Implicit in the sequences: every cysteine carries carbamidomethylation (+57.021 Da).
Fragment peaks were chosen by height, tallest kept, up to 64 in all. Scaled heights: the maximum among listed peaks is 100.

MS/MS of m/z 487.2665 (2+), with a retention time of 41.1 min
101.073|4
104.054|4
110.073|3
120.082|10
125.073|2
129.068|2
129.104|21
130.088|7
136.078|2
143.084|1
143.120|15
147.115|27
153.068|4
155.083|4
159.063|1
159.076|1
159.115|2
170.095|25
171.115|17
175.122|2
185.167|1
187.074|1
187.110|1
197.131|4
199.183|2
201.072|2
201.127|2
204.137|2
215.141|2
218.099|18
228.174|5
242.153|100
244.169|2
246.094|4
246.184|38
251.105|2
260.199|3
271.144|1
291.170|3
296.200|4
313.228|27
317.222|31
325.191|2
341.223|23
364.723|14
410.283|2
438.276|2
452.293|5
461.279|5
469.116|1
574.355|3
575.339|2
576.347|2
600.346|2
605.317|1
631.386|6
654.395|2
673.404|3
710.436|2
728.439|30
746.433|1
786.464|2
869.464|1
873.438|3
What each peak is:
| m/z | ion |
|---|---|
| 147.115 | y1 +K |
| 204.137 | y2 +G |
| 291.170 | y3 +S |
| 461.279 | y5 +GL |
| 631.386 | y7 +GI |
| 728.439 | y8 +P |
| 364.723 | y8^2+ |
| 246.094 | b2 +NM |
| 129.104 | y1-H2O |
| 130.088 | y1-NH3 |
| 187.110 | y2-NH3 |
| 218.099 | a2 |
| 325.191 | internal PGIG |
| 341.223 | internal GIGL |
| 438.276 | internal PGIGL |
| 104.054 | imm(M) |
Interpretation: NMPGIGLSGK
Probability: 99%
Molecular formula: C41H72N12O13S; Intensity explained: 32%; Bond coverage: 6 of 9; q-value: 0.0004; Protein: P-type Cu(+) transporter (RAK27_17005, A0AAW9JU17); Taxon: Carnobacterium maltaromaticum; Residues the ladder does not order: N1-M2, G4-I5, G6-L7

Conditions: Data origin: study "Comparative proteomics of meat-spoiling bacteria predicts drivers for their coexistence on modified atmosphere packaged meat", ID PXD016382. Sample conditions: material: bacterial cells; medium: meat simulation medium; time: exponential growth phase. Peptides were generated by digestion with trypsin. Precursors were fragmented using HCD; instrument: Q Exactive HF-X.